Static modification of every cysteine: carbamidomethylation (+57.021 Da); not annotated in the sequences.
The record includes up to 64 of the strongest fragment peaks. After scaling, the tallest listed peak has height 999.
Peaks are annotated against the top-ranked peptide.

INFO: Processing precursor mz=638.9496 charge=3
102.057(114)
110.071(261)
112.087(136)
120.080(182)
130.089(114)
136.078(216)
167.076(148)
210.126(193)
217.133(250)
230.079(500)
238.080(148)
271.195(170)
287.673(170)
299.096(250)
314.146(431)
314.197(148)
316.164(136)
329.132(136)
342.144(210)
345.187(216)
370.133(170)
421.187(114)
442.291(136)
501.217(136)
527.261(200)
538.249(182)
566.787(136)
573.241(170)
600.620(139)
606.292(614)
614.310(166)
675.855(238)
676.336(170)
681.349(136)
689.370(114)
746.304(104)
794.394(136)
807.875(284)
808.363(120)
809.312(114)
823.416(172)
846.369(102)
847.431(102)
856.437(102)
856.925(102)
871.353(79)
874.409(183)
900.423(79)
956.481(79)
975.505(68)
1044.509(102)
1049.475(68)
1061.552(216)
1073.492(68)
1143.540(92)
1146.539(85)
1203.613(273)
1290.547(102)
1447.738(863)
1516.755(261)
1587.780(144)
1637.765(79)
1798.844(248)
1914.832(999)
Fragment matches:
| m/z | ion |
|---|---|
| 287.673 | y(4)^2 |
| 689.370 | y(5) |
| 345.187 | y(5)^2 |
| 1061.552 | y(9) |
| 566.787 | y(10)^2 |
| 1203.613 | y(11) |
| 675.855 | y(12)^2 |
| 1447.738 | y(13) |
| 807.875 | y(14)^2 |
| 900.423 | y(17)^2 |
| 230.079 | b(3) |
| 130.089 | y(1)-NH3 |
| 442.291 | y(3)-NH3 |
| 874.409 | y(7)-NH3 |
| 1044.509 | y(9)-NH3 |
| 1516.755 | y(14)-H3PO4 |
| 1587.780 | y(15)-H3PO4 |
| 794.394 | y(15)-H3PO4^2 |
| 370.133 | b(5)-H3PO4 |
| 606.292 | precursor-H3PO4^3 |
| 112.087 | Imm-R-NH3 |
| 120.080 | Imm-F |
Best match: DGGAS[Phospho]PFAAAVSDDDRRK [99%]
Modified residues: phosphorylation on S5; Chemical formula: C75H120N25O32P; Mass error: +0.0 ppm; Matched intensity: 43%; Backbone bonds with an ion: 10 of 17; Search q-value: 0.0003

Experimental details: Recorded for this sample: organism: Hordeum vulgare; strain: Golden Promise; material: embryo; extract: phosphopeptide enrichment (HAMMOC, titania). Proteins were cut into peptides with trypsin. Data acquired on TripleTOF 5600.